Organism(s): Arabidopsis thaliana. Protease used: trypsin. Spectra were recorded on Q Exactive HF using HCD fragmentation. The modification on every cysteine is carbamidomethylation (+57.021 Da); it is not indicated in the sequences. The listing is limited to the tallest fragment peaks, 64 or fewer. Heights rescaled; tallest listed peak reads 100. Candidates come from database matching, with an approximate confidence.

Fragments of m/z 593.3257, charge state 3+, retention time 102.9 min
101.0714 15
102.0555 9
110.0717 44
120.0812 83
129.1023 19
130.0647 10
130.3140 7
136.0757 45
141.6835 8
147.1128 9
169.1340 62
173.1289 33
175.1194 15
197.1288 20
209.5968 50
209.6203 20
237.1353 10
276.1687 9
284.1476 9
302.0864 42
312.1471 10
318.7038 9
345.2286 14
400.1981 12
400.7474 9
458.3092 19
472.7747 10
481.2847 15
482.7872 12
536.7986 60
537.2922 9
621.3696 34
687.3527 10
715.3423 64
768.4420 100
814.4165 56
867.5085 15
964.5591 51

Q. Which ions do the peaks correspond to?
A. y6 at 768.44, imm(F) at 120.08, b6 at 715.34, int(VP-CO) at 169.13, b7 at 814.42, y8 at 964.56, imm(Y) at 136.08, imm(H) at 110.07, y5 at 621.37, int(VP) at 197.13, y4 at 458.31, y7 at 867.51, y1 at 175.12, y3 at 345.23, y8²⁺ at 482.79, b3 at 400.20, b2 at 237.14, imm(E) at 102.06

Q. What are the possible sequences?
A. VHYSVEVPVFYLGLR
Probability correct: 0.99

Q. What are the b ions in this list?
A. b2, b3, b6 and b7.